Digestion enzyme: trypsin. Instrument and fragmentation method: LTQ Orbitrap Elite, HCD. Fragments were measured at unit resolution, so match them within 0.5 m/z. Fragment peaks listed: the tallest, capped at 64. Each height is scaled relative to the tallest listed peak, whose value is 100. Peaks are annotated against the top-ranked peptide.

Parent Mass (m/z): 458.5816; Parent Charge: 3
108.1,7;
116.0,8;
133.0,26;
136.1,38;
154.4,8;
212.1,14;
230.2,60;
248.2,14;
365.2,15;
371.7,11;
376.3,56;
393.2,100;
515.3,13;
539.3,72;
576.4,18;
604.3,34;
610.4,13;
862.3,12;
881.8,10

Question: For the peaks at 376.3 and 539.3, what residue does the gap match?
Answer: Between the peaks lies a gap of 163.0, matching tyrosine (Y), for which the residue mass is 163.1.

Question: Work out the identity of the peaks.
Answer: y1 +K(+229.16) = 376.3; y2 +Y = 539.3; y3 +A = 610.4; b1 +(+229.16)-Y = 393.2; b3 +PN = 604.3; a1 = 365.2; a3 = 576.4; immonium Y = 136.1

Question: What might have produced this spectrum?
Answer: (+229.16)-YPNC(+57.02)AYK(+229.16)
Estimated probability: 0.98

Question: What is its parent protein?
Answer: Ribonuclease pancreatic (RNASE1, P61823, Bos taurus), residues 118 to 124.

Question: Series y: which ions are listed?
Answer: y1, y2 and y3.

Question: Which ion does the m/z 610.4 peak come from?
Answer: That peak, m/z 610.4, is y3: the last 3 residues (AYK), charge 1+.